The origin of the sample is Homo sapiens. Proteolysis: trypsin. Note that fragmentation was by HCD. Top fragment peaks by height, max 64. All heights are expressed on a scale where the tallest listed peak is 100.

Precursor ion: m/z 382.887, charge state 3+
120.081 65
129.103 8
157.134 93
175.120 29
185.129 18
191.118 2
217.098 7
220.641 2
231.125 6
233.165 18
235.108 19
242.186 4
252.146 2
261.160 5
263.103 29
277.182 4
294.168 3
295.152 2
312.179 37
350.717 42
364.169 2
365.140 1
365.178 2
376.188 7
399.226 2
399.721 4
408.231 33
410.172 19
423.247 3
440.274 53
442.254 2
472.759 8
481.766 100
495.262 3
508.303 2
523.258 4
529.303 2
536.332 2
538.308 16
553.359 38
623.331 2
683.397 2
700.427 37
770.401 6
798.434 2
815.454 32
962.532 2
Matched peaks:
y1+ +R 175.120
y2+ +H 312.179
y3+ +K 440.274
y3++ 220.641
y4+ +L 553.359
y4++ 277.182
y5+ +F 700.427
y5++ 350.717
y6+ +D 815.454
y6++ 408.231
y7+ +F 962.532
y7++ 481.766
y8++ +L 538.308
b2+ +AL 185.129
y2-H2O+ 294.168
y2-NH3+ 295.152
y3-NH3+ 423.247
y4-NH3+ 536.332
y5-NH3+ 683.397
y6-NH3+ 798.434
y6-H2O++ 399.226
y6-NH3++ 399.721
y7-H2O++ 472.759
y8-H2O++ 529.303
a2+ 157.134
int LF-CO 233.165
int FD-CO 235.108
int LK 242.186
int LF 261.160
int FD 263.103
int LFD 376.188
int FDF 410.172
int LFDF 523.258
imm F 120.081
Best candidate: ALFDFLKHR
ID confidence: 99%
Chemical formula: C55H83N15O12; Calculated monoisotopic mass: 1145.6346 Da; Matched intensity: 94%; Observed mass: 1145.639 Da; Residues whose order the peaks leave open: none